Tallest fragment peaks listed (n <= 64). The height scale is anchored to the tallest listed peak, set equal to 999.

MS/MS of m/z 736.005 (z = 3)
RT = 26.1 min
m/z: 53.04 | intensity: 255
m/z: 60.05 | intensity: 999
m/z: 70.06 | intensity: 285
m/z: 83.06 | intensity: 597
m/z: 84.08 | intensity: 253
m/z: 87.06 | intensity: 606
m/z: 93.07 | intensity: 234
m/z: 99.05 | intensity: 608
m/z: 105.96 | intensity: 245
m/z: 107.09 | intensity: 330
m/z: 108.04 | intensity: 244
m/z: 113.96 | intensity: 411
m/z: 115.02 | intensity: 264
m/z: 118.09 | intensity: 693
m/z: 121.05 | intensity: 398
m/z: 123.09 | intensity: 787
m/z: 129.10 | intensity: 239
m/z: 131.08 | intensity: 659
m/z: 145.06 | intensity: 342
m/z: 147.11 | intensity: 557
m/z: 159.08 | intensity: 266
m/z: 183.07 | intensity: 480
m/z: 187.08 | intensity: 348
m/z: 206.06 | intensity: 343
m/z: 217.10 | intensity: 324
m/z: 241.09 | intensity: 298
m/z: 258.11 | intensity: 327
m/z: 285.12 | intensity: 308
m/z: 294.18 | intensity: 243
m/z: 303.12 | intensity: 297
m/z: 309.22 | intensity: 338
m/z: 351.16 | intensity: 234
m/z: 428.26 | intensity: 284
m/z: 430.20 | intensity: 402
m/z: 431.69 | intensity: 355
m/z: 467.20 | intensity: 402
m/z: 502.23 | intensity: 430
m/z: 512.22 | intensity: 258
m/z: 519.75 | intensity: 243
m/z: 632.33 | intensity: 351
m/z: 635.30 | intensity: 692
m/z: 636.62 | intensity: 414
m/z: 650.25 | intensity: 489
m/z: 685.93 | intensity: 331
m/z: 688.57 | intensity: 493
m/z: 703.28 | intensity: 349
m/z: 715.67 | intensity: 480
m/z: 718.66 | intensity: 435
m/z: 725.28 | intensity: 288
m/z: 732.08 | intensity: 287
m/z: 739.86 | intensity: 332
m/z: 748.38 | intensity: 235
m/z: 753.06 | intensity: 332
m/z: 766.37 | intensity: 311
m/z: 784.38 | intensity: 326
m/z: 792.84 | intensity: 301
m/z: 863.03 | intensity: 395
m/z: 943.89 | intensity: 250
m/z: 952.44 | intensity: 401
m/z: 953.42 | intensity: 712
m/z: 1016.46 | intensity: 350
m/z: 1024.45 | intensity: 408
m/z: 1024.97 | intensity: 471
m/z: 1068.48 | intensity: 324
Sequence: ASGSPFEHSFNFNFDDLFK (0.60)
Measured neutral mass: 2204.993 Da
What each peak is: 147.11 [y1]; 1024.45 [y17++]; 952.44 [y15++]; 703.28 [b13-NH3++]; 784.38 [y6]; 766.37 [y6-H2O]; 285.12 [b4-H2O]; 303.12 [b4]; 70.06 [immonium P]; 159.08 [b2]; 84.08 [immonium K-NH3]; 294.18 [y2]

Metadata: The sample derives from Capra hircus. Conditions of this sample: strain: Murciano-Granadina; material: mature milk whey; time: full lactation; method: reversed-phase LC-MS/MS, positive mode, Q-TOF. Proteolysis: trypsin.